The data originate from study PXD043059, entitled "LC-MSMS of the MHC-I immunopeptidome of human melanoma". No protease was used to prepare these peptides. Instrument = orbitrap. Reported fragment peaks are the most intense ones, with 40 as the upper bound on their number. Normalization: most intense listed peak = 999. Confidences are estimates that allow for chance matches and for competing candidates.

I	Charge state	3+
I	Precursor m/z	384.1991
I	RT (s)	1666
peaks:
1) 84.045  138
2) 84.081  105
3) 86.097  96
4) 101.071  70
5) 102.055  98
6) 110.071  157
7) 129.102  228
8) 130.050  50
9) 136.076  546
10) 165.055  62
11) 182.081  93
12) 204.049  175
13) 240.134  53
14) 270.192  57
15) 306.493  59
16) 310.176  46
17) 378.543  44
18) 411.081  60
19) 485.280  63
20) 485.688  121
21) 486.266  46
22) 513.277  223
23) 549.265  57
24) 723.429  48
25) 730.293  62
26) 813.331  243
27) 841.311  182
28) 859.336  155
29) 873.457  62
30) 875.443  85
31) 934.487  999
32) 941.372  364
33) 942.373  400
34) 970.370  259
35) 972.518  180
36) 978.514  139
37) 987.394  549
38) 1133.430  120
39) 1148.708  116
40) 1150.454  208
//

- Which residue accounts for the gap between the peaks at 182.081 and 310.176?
  The gap is 128.095, which matches lysine (K), residue mass 128.095.

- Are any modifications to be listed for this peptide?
  No reportable modification.

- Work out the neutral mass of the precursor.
  1149.575 Da, the result of (m/z minus 1.00728) times 3.

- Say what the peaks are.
  182.081 y1, 310.176 y2, 270.192 b2, 513.277 b4, 549.265 y4-H2O, 485.280 a4, 84.045 Imm-E-H2O, 84.081 Imm-K-NH3, 86.097 Imm-L/I, 101.071 Imm-Q, 102.055 Imm-E, 136.076 Imm-Y

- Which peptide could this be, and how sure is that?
  RLNEAEQKY (high, 98%)

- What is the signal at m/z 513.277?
  Ion: b4. m/z: 513.277. Corresponds to the first 4 residues (RLNE), charge 1+.

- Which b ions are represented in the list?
  b2 and b4.

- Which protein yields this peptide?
  Structural maintenance of chromosomes protein 6 (SMC6, Q96SB8), residues 317 to 325.

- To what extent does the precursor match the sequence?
  The mass error is -2.1 ppm, as the calculated m/z is 384.1999.